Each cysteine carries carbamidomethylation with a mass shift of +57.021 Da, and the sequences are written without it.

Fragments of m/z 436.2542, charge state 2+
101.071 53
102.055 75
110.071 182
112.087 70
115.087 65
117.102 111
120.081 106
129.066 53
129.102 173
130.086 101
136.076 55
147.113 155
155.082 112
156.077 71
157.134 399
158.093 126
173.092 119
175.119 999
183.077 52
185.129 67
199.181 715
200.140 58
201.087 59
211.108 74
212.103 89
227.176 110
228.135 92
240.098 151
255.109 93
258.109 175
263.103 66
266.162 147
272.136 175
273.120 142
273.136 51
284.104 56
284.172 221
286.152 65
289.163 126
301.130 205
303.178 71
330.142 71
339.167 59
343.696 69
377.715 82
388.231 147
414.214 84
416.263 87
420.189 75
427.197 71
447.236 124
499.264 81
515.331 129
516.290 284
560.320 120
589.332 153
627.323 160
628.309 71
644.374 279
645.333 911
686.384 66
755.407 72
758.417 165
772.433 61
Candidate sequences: {"VQEVLQR": "98%"}
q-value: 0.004 | Source protein: ATP synthase subunit beta (atpD, Q8RGE2) | Protein's organism: Fusobacterium nucleatum
Marked peaks: y1 = 175.119, y5 = 644.374, y4 = 515.331, y1-NH3 = 158.093, b2 = 228.135, y3 = 416.263, y6-H2O++ = 377.715, Imm-E = 102.055, b2-NH3 = 211.108, y6-NH3 = 755.407, y2 = 303.178, Imm-R-NH3 = 112.087, y2-NH3 = 286.152, y6 = 772.433, b3-H2O = 339.167, a2 = 200.140, Imm-Q = 101.071
Likely also present: LIEQVNR, 2+, precursor 436.25. Ions: b2 = 227.176, y2 = 289.163, y3 = 388.231, y4 = 516.290, y5 = 645.333, y6 = 758.417

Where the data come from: The sample comes from Fusobacterium nucleatum subsp. nucleatum ATCC 23726. Conditions of this sample: strain: ATCC 23726; material: cells; genome: NZ_CP028109.1. Cleavage enzyme: trypsin. Instrument: Orbitrap Fusion, HCD.